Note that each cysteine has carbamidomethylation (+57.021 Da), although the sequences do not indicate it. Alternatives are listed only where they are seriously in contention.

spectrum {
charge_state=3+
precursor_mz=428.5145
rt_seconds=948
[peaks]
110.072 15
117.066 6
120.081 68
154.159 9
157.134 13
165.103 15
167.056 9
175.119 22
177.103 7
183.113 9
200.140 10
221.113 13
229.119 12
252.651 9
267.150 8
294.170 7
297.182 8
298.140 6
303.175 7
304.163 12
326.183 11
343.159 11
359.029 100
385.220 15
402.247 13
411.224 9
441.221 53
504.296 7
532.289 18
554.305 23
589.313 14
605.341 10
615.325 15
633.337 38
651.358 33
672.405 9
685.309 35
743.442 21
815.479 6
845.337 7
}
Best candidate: SGFFCPCHGSK
ID confidence: 60%
Explained peaks: F immonium at 120.081 | y6 at 685.309 | H immonium at 110.072 | y6²⁺ at 343.159 | y7 at 845.337 | a2 at 117.066
Probable second peptide in the scan: LRDFTPLHER (3+, m/z 428.57): y1 at 175.119 | y2 at 304.163 | b3 at 385.220 | y3 at 441.221 | b4 at 532.289 | y4 at 554.305 | b5 at 633.337 | y5 at 651.358

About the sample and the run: Source species: Vibrio cholerae O1 biovar El Tor str. N16961. Membrane fractions of Vibrio cholerae wild type, a glpG deletion mutant and an rssP insertion mutant were compared by label-free proteomics. The aim was to find proteins that need the rhomboid proteases GlpG or RssP for membrane localization. Cells lysed by French Press, membranes pelleted by ultracentrifugation, SDS-PAGE gel cut into 10 bands, in-gel trypsin digestion, nanoLC-MS/MS on Orbitrap Fusion Lumos, data-dependent acquisition. Experimental condition: strain: N16961; material: membrane fraction; fraction: gel band 10. The digesting enzyme was trypsin. Run on Orbitrap Fusion Lumos.